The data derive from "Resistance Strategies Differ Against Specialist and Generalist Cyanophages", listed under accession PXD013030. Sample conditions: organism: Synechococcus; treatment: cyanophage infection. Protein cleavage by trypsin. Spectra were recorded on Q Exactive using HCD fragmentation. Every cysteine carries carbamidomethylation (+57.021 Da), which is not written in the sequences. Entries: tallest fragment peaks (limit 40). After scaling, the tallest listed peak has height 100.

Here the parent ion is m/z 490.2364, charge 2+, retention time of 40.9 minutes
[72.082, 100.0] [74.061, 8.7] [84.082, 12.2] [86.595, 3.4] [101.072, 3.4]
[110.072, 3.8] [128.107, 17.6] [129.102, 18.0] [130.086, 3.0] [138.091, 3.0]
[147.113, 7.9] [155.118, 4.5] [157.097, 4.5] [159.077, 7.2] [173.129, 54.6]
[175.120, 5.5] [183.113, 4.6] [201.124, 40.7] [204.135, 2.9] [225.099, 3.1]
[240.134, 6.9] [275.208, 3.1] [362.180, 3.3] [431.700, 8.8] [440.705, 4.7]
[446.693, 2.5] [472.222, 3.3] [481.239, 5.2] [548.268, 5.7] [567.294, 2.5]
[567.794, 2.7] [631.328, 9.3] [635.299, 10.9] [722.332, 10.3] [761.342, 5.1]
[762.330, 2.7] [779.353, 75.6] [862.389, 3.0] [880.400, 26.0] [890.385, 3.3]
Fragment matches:
immonium V	72.08
y(8)	779.35
a(2)	173.13
b(2)	201.12
y(9)	880.40
y(1)-H2O	129.10
immonium K-NH3	84.08
y(6)	635.30
y(7)	722.33
y(9)-H2O(2+)	431.70
immonium T	74.06
y(1)	147.11
internal-TG	159.08
b(3)-H2O	240.13
y(5)	548.27
y(8)-H2O	761.34
y(9)(2+)	440.71
b(2)-H2O	183.11
y(1)-NH3	130.09
y(9)-H2O	862.39
y(8)-NH3	762.33
Matches:
- VTGSSGNTEK, probability 90%
Modified residues: none
Chemical formula: C38H66N12O18
Monoisotopic mass: 978.4618 Da
Share of listed intensity explained: 83%
Neutral mass: 978.458 Da
Order not shown by the fragments: G6-E9